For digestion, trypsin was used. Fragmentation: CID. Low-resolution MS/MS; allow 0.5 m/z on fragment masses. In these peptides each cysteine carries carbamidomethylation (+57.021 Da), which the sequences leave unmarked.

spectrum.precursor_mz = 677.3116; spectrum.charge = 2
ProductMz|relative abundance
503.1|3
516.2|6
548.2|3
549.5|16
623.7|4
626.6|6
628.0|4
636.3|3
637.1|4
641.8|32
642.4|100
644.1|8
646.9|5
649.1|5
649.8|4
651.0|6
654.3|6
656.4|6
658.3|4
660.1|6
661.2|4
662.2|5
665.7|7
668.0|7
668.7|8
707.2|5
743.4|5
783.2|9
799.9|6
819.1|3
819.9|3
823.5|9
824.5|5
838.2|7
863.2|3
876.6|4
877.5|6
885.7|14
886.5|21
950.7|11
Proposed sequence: SMIALMDTDGSGR 90%
Molecular formula: C53H92N16O21S2; Precursor mass error: +1.6 ppm; Backbone bonds with an ion: 3 of 12; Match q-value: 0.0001; Observed mass: 1352.609 Da; Residues the ladder does not order: S1-L5, D7-T8, D9-R13
Fragment assignments:
707.2: y7
838.2: y8
516.2: b5
863.2: b8